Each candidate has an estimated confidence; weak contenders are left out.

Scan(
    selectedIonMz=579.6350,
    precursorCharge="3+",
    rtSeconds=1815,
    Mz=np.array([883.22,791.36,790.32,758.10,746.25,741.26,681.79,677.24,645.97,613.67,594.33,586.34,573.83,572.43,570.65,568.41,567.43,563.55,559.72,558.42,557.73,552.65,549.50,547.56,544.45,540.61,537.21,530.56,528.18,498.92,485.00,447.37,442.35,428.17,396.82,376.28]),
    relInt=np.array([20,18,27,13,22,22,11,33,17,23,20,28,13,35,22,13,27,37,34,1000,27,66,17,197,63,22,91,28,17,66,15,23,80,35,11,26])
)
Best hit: [TMT6plex]-GLGEC[Carbamidomethyl]HLM[Oxidation]M[Oxidation]AK[TMT6plex] (prob. 99%)
Calculated monoisotopic mass: 1735.8825 Da | Mass error: +0.4 ppm | Matched intensity: 58% | Backbone bonds with an ion: 7 of 10 | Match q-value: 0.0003 | Protein: Superkiller complex protein 3 (SKIC3, Q6PGP7) | Protein positions: 671-681 | Species: Homo sapiens
Identified fragments:
ion	m/z
y1	376.28
b6^2	442.35
y2	447.37
b7^2	498.92
a4	558.42
b8^2	572.43
b4	586.34
b5	746.25

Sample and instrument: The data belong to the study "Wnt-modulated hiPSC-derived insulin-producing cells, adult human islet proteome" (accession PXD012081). Organism: Homo sapiens. Sample conditions: run type: fraction series; material: hiPSC-derived pancreatic endocrine cells and adult pancreatic islets (mixed in TMT pool); extract: basic pH reversed-phase peptide fraction. The sample was digested using trypsin. MS/MS on Orbitrap Fusion, fragmentation by CID. MS2 resolution: low (0.5 m/z tolerance).